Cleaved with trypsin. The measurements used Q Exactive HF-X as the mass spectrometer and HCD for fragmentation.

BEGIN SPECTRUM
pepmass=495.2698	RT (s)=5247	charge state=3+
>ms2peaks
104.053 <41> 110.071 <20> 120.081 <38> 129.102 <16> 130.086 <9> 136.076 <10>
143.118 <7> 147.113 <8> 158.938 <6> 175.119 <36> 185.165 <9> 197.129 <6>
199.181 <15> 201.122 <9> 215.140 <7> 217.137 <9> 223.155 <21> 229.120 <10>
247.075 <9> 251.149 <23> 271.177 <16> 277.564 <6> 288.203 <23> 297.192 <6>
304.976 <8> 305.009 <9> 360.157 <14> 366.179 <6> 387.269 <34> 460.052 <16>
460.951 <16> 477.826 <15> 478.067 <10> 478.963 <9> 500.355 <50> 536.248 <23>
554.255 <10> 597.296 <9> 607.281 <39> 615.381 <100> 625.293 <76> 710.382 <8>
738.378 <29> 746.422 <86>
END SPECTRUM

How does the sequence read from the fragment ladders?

At charge 3+, a precursor m/z of 495.2698 gives a neutral mass of 1482.788 Da.

y ions: C-terminus first, starting mass water plus a proton (19.018):
y1 175.119: +156.101 = R
y2 288.203: +113.084 = L/I
y3 387.269: +99.066 = V
y4 500.355: +113.086 = L/I
y5 615.381: +115.026 = D
y6 746.422: +131.041 = M
From the last y ion to the intact peptide (MH+): 737.37 = unidentified residues

From the N-terminus, the b series, with one proton (1.007) as its origin:
b2 251.149: +250.142 = a gap consistent with H + L/I
b3 366.179: +115.030 = D
b5 554.255: +188.076 = a gap consistent with G + M, or S + T
b6 625.293: +71.038 = A
b7 738.378: +113.085 = L/I

These steps get as far as [250.142]D[188.076]ALMDLVLR, leaving the gaps open. Mass does not tell L from I, so L stands for either.

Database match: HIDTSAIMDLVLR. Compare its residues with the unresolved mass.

250.142: HI, 250.143 by calculation
188.076: TS, 188.080 by calculation
The peptide's calculated mass is 1482.786 Da.

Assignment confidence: near certain, 99%
Identified fragments: imm. M (104.053), imm. H (110.071), y_1 (175.119), int ID-CO (201.122), a_2 (223.155), int ID (229.120), int MD (247.075), b_2 (251.149), y_2-NH3 (271.177), y_2 (288.203), int IMD (360.157), b_3 (366.179), y_3 (387.269), y_4 (500.355), b_5-H2O (536.248), b_5 (554.255), a_6 (597.296), b_6-H2O (607.281), y_5 (615.381), b_6 (625.293), a_7 (710.382), b_7 (738.378), y_6 (746.422)